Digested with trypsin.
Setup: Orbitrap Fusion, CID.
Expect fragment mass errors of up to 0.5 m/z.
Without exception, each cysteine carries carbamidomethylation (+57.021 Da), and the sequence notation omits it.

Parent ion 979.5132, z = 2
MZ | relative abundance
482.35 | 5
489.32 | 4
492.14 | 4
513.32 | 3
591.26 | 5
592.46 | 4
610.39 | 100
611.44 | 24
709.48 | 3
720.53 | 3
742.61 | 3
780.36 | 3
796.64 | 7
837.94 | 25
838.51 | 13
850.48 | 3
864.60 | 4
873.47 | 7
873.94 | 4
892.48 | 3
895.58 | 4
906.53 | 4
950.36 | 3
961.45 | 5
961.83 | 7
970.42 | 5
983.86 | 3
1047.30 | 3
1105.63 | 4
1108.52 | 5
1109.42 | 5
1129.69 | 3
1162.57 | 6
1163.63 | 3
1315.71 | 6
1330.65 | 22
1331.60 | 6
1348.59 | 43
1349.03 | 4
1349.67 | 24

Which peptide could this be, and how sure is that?
VLAPFDGESM[+15.9949]VSVPPGVLK
Chance of being right: 0.99
Close rivals: none close

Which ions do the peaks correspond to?
513.32 [y5]; 610.39 [y6]; 611.44 [y6 isotope]; 709.48 [y7]; 796.64 [y8]; 837.94 [y16^2]; 873.47 [y17^2]; 895.58 [y9]; 1129.69 [y11]; 1162.57 [b11]; 1163.63 [b11 isotope]; 1315.71 [y13]; 1330.65 [b13-H2O]; 1331.60 [b13-H2O isotope]; 1348.59 [b13]

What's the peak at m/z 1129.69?
The signal at m/z 1129.69 is annotated y11: the last 11 residues (SMVSVPPGVLK), charge 1+.